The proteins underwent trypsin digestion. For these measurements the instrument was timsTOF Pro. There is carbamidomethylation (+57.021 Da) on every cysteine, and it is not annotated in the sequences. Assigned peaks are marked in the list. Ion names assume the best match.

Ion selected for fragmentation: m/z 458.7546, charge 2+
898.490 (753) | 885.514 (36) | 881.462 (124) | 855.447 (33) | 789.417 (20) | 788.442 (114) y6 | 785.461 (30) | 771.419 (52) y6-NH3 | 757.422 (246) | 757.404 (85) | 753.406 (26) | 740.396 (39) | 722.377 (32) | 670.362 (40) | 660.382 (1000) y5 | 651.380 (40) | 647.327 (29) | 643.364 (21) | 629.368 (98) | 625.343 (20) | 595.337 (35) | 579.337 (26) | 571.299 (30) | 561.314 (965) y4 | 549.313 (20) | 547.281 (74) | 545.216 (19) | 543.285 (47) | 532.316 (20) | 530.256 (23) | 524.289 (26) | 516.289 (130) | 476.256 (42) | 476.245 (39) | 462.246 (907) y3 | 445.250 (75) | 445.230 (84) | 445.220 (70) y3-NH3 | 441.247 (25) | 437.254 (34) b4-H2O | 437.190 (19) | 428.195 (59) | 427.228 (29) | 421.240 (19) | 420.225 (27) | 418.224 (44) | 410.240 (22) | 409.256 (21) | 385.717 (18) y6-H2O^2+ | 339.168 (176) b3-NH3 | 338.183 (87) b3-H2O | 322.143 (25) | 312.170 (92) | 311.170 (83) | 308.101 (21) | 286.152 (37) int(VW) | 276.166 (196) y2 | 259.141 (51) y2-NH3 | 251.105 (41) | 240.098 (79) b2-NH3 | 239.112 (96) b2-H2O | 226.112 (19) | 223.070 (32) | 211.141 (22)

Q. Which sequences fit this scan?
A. QQVVWTR
ID confidence: very high, 99%
Not ruled out: -

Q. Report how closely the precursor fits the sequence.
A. With a calculated m/z of 458.7536, the error comes to +2.2 ppm.

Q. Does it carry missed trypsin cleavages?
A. The peptide contains none.

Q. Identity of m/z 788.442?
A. What appears at m/z 788.442 is y6, namely the last 6 residues (QVVWTR), charge 1+.